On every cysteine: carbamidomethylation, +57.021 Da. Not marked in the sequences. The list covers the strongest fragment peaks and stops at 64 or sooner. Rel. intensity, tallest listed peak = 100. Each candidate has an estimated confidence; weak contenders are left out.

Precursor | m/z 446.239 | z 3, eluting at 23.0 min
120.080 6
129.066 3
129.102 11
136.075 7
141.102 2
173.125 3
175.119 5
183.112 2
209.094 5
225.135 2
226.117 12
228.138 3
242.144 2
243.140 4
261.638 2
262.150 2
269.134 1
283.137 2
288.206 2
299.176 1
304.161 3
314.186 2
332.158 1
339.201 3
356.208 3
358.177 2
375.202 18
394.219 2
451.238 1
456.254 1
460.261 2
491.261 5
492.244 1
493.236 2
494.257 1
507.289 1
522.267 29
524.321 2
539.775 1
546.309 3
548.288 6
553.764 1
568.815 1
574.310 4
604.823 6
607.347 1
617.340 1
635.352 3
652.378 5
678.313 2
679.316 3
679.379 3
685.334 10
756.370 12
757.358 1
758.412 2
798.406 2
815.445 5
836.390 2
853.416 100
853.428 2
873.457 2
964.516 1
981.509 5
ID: GALNKPAYFAER
Probability: 0.99
Elemental formula: C61H93N17O17 | Calculated monoisotopic mass: 1335.6935 Da | Matched intensity: 69% | Cleavages seen: 10 of 11 | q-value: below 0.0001 | Neutral mass: 1335.695 Da
Labelled peaks: imm. F 120.080, b2 129.066, imm. Y 136.075, y1 175.119, y4^2+ 261.638, y2 304.161, y3-NH3 358.177, y3 375.202, y8^2+ 491.261, y4 522.267, y9-NH3^2+ 539.775, y9^2+ 548.288, y10^2+ 604.823, b7-NH3 635.352, b7 652.378, y5 685.334, y6 756.370, b8-NH3 798.406, b8 815.445, y7-NH3 836.390, y7 853.416, y8 981.509

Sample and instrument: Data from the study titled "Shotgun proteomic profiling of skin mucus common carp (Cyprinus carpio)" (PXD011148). Sample: Cyprinus carpio. Recorded for this sample: material: skin mucus; treatment: Ichthyophthirius multifiliis exposure by cohabitation; time: 1 day post-exposure; group: exposed 1 day. Proteins were subjected to digestion with trypsin. Spectrometer: TripleTOF 5600.